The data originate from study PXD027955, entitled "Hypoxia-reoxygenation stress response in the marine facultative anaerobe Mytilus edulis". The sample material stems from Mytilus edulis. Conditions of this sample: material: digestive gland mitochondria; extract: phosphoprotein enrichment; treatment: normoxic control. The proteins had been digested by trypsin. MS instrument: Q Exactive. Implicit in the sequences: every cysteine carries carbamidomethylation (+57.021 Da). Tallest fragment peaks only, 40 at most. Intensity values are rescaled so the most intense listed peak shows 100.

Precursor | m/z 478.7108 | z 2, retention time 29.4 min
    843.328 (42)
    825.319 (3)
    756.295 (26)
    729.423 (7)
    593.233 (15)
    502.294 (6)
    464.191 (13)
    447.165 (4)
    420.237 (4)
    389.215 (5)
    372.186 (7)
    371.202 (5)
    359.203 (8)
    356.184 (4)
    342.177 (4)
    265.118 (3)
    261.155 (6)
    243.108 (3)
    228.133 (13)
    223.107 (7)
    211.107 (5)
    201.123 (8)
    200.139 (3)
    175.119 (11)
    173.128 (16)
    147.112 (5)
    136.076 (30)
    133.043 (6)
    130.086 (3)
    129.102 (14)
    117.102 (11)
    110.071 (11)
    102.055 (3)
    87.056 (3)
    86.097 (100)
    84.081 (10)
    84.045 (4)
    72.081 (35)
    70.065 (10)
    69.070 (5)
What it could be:
* ISYECER (0.99)
Precursor error: +0.1 ppm
From protein: Phosphatidate cytidylyltransferase (MEDL_68329, A0A8S3VNZ1)
Position in protein: 301-307
Protein's organism: Mytilus edulis
Order not fixed by the main ion series: C5-E6
What each peak is:
    843.328 (42) y(6)+
    825.319 (3) y(6)-H2O+
    756.295 (26) y(5)+
    729.423 (7) ?
    593.233 (15) y(4)+
    502.294 (6) ?
    464.191 (13) y(3)+
    447.165 (4) y(3)-NH3+
    420.237 (4) ?
    389.215 (5) ?
    372.186 (7) ?
    371.202 (5) ?
    359.203 (8) ?
    356.184 (4) ?
    342.177 (4) ?
    265.118 (3) ?
    261.155 (6) ?
    243.108 (3) ?
    228.133 (13) ?
    223.107 (7) ?
    211.107 (5) ?
    201.123 (8) b(2)+
    200.139 (3) ?
    175.119 (11) y(1)+
    173.128 (16) a(2)+
    147.112 (5) ?
    136.076 (30) immonium Y
    133.043 (6) immonium C(cam)
    130.086 (3) ?
    129.102 (14) ?
    117.102 (11) ?
    110.071 (11) ?
    102.055 (3) immonium E
    87.056 (3) ?
    86.097 (100) immonium L/I
    84.081 (10) ?
    84.045 (4) immonium E-H2O
    72.081 (35) ?
    70.065 (10) ?
    69.070 (5) ?
Apparently also in the isolation window: VQNLIQNK/2 at m/z 478.78, with y(1)+ 147.112, b(2)+ 228.133, y(2)+ 261.155, b(3)+ 342.177, y(3)+ 389.215, y(4)+ 502.294, y(6)+ 729.423